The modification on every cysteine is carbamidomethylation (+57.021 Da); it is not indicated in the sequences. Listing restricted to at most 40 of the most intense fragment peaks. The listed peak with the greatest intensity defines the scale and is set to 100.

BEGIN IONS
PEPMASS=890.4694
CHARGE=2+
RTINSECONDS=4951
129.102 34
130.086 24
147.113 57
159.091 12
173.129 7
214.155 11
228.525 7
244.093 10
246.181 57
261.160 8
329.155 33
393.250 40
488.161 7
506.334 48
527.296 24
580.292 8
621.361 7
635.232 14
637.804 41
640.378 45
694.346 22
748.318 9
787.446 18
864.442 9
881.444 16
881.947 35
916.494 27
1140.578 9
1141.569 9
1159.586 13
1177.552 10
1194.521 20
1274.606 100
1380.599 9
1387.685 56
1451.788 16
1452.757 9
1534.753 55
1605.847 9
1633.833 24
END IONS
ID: RGDVVIFENEDLFVK, 99%
Modified residues: none | Molecular formula: C81H126N20O25 | Calculated monoisotopic mass: 1778.9203 Da | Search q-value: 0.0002 | Observed mass: 1778.924 Da | Order not fixed by the main ion series: R1-D3, N9-E10
Fragment annotation: 1274.61 = b11, 147.11 = y1, 246.18 = y2, 1387.69 = b12, 1534.75 = b13, 506.33 = y4, 640.38 = b6, 637.80 = b11²⁺, 393.25 = y3, 881.95 = prec-NH3²⁺, 129.10 = y1-H2O, 329.16 = b3, 916.49 = b8, 527.30 = b5, 130.09 = y1-NH3, 1633.83 = b14, 694.35 = b12²⁺, 787.45 = b7, 1451.79 = y12, 1159.59 = b10, 244.09 = int. EN, 864.44 = y7, 1141.57 = b10-H2O, 580.29 = b10²⁺, 261.16 = int. IF, 621.36 = y5, 488.16 = int. ENED

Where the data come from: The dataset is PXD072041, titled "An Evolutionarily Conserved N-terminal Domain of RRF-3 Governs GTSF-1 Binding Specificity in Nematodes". The study covers Caenorhabditis briggsae and Pristionchus pacificus. Experimental condition: material: whole animals (gravid adults); genotype: wild type; treatment: IgG control (rabbit IgG); time: adult; extract: immunoprecipitation. Proteins were proteolysed with trypsin. The peptide ions were fragmented by HCD; the mass spectrometer was Q Exactive Plus.